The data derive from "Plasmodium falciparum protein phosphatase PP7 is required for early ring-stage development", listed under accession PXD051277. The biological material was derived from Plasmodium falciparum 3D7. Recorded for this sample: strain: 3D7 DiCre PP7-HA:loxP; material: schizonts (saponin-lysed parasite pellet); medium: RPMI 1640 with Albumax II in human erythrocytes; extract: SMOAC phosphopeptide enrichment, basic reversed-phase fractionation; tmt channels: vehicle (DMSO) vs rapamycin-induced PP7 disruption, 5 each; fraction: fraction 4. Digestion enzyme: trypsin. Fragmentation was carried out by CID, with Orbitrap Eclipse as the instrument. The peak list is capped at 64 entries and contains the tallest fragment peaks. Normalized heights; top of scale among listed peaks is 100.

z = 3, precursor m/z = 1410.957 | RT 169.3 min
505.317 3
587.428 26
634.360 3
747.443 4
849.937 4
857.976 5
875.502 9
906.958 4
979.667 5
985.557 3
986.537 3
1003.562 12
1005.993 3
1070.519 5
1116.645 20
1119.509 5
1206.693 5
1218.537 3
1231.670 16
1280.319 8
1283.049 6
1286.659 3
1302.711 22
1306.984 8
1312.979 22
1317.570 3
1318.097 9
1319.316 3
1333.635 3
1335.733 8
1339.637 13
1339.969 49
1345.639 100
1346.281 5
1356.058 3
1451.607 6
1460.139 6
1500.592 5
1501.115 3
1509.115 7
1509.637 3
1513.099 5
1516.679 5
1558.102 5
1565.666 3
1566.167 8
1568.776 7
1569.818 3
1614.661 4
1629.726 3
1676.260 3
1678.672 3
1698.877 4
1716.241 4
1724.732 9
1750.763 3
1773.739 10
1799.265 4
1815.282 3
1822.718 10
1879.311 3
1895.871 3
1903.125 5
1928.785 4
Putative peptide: [TMT6plex]-K[TMT6plex]PLS[Phospho]IEESFENS[Phospho]EES[Phospho]EES[Phospho]VADIQQLEEK[TMT6plex], probability 0.95
Formula: C160[13C]12H279N36[15N]3O75P4 | Theoretical neutral mass: 4229.8481 Da | Bond coverage: 16 of 27 | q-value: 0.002 | From protein: Calmodulin (PF3D7_1246400, Q8I4W8) | Protein positions: 44-71 | Order not shown by the fragments: P2-E6, S8-F9, S12-E14, S15-E17, S18-V19, E27-K28
What each peak is: 505.317: y2; 587.428: b1; 634.360: y3; 747.443: y4; 849.937: b10^2+; 857.976: b11-H3PO4^2+; 875.502: y5; 906.958: b11^2+; 979.667: b5-H3PO4; 985.557: y6-H2O; 986.537: y6-NH3; 1003.562: y6; 1005.993: b13-H3PO4^2+; 1070.519: b14-H3PO4^2+; 1116.645: y7; 1119.509: b14^2+; 1206.693: b6; 1218.537: b16-H3PO4^2+; 1231.670: y8; 1283.049: b17-H3PO4^2+; 1302.711: y9; 1335.733: b7; 1356.058: y20-H3PO4^2+; 1451.607: b20-H3PO4^2+; 1500.592: b20^2+; 1509.115: b21-H3PO4^2+; 1513.099: y22^2+; 1558.102: b21^2+; 1565.666: b22-H3PO4^2+; 1566.167: b22-H3PO4^2+ isotope; 1568.776: y11; 1569.818: b9; 1614.661: b22^2+; 1678.672: b23^2+; 1698.877: b10; 1773.739: y27-H3PO4^2+; 1799.265: b25^2+; 1822.718: y27^2+; 1879.311: b27-H3PO4^2+; 1895.871: y14-H3PO4